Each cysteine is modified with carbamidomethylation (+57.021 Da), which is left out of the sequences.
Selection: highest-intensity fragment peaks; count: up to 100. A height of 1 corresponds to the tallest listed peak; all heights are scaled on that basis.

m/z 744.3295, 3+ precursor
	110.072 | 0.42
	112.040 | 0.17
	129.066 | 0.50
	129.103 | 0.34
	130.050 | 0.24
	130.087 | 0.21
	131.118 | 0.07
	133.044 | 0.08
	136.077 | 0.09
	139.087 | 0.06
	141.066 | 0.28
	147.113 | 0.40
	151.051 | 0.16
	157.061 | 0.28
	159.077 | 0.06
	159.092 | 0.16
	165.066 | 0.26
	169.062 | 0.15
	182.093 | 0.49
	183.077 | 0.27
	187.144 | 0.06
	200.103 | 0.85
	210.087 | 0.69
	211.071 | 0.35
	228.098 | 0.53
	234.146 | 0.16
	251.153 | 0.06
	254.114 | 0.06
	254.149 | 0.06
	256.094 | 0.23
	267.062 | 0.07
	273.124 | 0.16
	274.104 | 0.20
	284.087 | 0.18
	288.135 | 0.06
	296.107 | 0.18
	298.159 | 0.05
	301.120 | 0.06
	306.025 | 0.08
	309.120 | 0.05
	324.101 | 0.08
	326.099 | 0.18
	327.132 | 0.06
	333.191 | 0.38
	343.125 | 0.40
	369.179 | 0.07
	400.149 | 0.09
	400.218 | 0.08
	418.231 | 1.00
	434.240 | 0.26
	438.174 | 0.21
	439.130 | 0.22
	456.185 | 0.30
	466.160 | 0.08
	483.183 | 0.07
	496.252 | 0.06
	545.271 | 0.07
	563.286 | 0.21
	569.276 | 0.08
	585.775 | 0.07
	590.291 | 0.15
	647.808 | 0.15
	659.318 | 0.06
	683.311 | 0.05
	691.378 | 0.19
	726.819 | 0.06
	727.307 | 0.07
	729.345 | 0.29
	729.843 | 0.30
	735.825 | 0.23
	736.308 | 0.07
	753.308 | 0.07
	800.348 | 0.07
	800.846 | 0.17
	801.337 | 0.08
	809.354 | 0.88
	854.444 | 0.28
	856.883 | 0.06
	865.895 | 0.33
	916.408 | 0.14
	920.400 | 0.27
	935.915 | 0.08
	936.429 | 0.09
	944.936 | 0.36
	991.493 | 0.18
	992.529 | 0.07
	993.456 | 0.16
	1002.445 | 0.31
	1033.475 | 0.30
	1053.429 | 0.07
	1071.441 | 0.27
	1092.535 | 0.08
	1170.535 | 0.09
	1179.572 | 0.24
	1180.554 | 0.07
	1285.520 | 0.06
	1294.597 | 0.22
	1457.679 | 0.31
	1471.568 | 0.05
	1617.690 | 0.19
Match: (ac)-NADGTICYDSTHYKETWK
Confidence: probable
Molecular formula: C97H139N25O34S; Monoisotopic mass: 2229.9637 Da; Precursor mass error: +1.3 ppm; Share of listed intensity explained: 66%; Backbone bonds with an ion: 17 of 17; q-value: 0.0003; Protein: Aldo-keto reductase family 1 member A1 (AKR1A1, P14550); Residues: 128-145; Protein's organism: Homo sapiens; Measured neutral mass: 2229.967 Da
Peak labels: y1 (147.11); y2 (333.19); y3 (434.24); y4 (563.29); y5 (691.38); y6 (854.44); y7 (991.49); y7^2+ (496.25); y8 (1092.54); y9 (1179.57); y9^2+ (590.29); y10 (1294.60); y10^2+ (647.81); y11 (1457.68); y11^2+ (729.35); y12 (1617.69); y12^2+ (809.35); y13^2+ (865.90); y14^2+ (916.41); y15^2+ (944.94); y16^2+ (1002.45); b1 (157.06); b2 (228.10); b3 (343.13); b4 (400.15); y1-18 (129.10); y1-17 (130.09); y4-18 (545.27); y12-18^2+ (800.35); y12-17^2+ (800.85); y13-18^2+ (856.88); y15-18^2+ (935.92); y15-17^2+ (936.43); y16-18^2+ (993.46); b2-18 (210.09); b2-17 (211.07); b3-17 (326.10); b5-18 (483.18); a1 (129.07); a2 (200.10); GT-18 internal (141.07); GT internal (159.08); DGT-18 internal (256.09); DGT internal (274.10); TW internal (288.14); CY-28 internal (296.11); CY internal (324.10); CYD internal (439.13); imm H (110.07); imm C(cam) (133.04); imm Y (136.08); imm W (159.09); y11^2+ iso1 (729.84)

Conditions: The sample derives from Homo sapiens. Sample details: run type: fraction series; material: kidney cortex biopsy, pooled; fraction: gel slice 16. Proteins were digested with trypsin. Instrument of acquisition: Q Exactive HF.